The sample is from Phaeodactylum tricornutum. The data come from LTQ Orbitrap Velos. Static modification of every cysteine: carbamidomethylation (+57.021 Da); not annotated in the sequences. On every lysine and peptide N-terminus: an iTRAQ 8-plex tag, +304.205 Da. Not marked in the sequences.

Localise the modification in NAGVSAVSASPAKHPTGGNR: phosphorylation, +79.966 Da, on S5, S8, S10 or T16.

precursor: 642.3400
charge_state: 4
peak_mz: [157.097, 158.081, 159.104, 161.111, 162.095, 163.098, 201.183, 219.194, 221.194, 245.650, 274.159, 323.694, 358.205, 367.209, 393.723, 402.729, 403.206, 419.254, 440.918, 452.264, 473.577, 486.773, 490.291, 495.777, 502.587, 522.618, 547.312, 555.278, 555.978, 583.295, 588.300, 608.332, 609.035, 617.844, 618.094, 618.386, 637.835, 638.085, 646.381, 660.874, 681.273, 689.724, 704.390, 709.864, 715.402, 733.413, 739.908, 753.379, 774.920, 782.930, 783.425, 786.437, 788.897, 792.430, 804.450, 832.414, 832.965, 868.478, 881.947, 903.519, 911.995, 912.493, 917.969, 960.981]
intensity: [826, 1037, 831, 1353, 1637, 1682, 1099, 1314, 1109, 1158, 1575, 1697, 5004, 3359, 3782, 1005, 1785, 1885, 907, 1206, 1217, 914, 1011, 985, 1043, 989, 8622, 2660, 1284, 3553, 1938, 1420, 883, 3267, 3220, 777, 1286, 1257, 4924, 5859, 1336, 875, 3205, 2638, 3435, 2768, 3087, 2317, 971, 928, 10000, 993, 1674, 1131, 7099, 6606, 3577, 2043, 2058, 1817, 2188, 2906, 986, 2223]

The modification resides on T16; written in full, NAGVSAVSASPAKHPT[Phospho]GGNR. The assignment to T16 agrees with y10^3+ at 473.577, y6 at 681.273 and y10^2+ at 709.864, while the assignment to S10 does not. Putting the modification on T16 matches y10^2+ at 709.864, y11^2+ at 753.379 and y12^2+ at 788.897; putting it on S8 does not. The observation of b5 at 733.413, b6 at 804.450 and y13^2+ at 832.414 is consistent with T16 and inconsistent with S5.

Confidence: 0.99
Annotation: y13-H3PO4^2+ = 783.425; b3 = 547.312; b6 = 804.450; y13^2+ = 832.414; y10-H3PO4^2+ = 660.874; b4 = 646.381; y14-H3PO4^2+ = 832.965; y6-H3PO4 = 583.295; b5-H2O = 715.402; p-H3PO4^4+ = 617.844; p-H3PO4^4+ 13C = 618.094; y11-H3PO4^2+ = 704.390; y12-H3PO4^2+ = 739.908; y16-H3PO4^2+ 13C = 912.493; b5 = 733.413; y13^3+ = 555.278; y10^2+ = 709.864; y11^2+ = 753.379; y16^2+ = 960.981; y16-H3PO4^2+ = 911.995; y14^2+ = 881.947; y15-H3PO4^2+ = 868.478; y14^3+ = 588.300; b1 = 419.254; b7 = 903.519; y4 = 403.206; y12^2+ = 788.897; y6 = 681.273; p-H2O^4+ = 637.835; p-NH3^4+ = 638.085; y10^3+ = 473.577; y11^3+ = 502.587; b2 = 490.291; b6-H2O = 786.437; int(GV) = 157.097; a4 = 618.386